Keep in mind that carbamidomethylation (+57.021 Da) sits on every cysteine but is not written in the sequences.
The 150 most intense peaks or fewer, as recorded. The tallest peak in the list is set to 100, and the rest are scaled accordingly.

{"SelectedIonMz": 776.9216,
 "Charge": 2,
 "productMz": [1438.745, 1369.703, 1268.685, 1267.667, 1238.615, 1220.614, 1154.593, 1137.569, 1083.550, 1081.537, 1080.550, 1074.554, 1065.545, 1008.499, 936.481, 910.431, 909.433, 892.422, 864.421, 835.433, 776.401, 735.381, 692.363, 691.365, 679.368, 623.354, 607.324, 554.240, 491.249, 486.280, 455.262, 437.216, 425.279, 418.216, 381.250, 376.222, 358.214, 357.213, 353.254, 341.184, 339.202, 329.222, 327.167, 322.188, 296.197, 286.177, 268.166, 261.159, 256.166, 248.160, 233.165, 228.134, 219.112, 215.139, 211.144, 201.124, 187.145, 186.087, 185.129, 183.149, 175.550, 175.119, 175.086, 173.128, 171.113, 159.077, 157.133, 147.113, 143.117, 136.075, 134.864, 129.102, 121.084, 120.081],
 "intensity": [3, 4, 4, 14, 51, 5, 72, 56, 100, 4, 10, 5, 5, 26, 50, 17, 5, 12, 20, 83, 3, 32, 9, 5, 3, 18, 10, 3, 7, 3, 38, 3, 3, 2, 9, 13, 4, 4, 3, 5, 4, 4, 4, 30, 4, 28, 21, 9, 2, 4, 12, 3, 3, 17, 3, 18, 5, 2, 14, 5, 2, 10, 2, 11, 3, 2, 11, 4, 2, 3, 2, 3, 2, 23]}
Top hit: ALTLAFTPDYTLAR
Match probability: 0.99
Runners-up: none
Chemical formula: C72H113N17O21 | Calculated monoisotopic mass: 1551.8297 Da | Error: -0.7 ppm | Intensity explained: 55% | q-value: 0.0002 | Source protein: Transmembrane protein 131 (LOC113503111, A0A7E5WIX3) | Position in protein: 1025-1038 | Measured neutral mass: 1551.829 Da
Labelled peaks: 175.119 (y1); 623.354 (y5); 835.433 (y7); 418.216 (y7(2+)); 936.481 (y8); 1083.550 (y9); 1154.593 (y10); 1267.667 (y11); 185.129 (b2); 286.177 (b3); 1065.545 (y9-H2O); 1137.569 (y10-NH3); 268.166 (b3-H2O); 381.250 (b4-H2O); 157.133 (a2); 187.145 (internal-LT-CO); 215.139 (internal-LT); 219.112 (internal-AF); 120.081 (Imm-F); 136.075 (Imm-Y); 121.084 (Imm-F+i)

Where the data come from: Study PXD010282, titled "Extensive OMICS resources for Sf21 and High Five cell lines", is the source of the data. The study covers Spodoptera frugiperda and Trichoplusia ni. Sample conditions: strain: High Five; material: cells; extract: tryptic peptides, high pH reversed-phase prefractionated; method: MaxQuant Andromeda peak list, HCD FTMS. Enzyme used for proteolysis: trypsin. Charge deconvolution was applied to those fragments whose charge was readable.